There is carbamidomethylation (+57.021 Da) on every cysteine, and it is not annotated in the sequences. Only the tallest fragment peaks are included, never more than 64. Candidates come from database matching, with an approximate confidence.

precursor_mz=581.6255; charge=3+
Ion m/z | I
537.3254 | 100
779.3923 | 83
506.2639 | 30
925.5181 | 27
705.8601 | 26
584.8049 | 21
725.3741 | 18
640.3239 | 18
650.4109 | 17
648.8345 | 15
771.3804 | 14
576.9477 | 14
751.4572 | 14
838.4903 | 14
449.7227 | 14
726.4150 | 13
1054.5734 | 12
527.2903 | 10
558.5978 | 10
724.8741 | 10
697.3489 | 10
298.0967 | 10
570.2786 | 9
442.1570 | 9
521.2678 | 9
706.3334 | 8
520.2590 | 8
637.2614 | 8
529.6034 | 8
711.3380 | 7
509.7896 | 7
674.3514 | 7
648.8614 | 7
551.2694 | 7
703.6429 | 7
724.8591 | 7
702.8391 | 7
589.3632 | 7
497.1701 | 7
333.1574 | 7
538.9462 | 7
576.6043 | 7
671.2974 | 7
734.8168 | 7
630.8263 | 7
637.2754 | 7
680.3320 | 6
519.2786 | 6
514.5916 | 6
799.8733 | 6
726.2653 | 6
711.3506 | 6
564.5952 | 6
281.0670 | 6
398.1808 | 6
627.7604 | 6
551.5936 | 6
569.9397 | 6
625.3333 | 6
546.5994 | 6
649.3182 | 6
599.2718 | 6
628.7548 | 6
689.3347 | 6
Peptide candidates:
* GQFNQDQSSTLPHKR: almost certain, 99%
PTMs: none
Calculated monoisotopic mass: 1741.8496 Da
Explained intensity: 46%
Backbone bonds with an ion: 10 of 14
Observed mass: 1741.855 Da
Stretches of unproven order: G1-Q2, P12-R15
What each peak is: b3 (333.1574) | y9^2+ (527.2903) | y4 (537.3254) | y10^2+ (584.8049) | y11-NH3^2+ (640.3239) | y11^2+ (648.8345) | y5 (650.4109) | y12-NH3^2+ (697.3489) | y12^2+ (705.8601) | y6 (751.4572) | y13^2+ (779.3923) | y7 (838.4903) | y8 (925.5181)

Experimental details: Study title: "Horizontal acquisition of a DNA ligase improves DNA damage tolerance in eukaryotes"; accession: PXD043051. Sample organism: Adineta vaga. Experimental condition: material: whole animal soluble protein extract. enzyme=trypsin. Spectrometer: timsTOF Pro.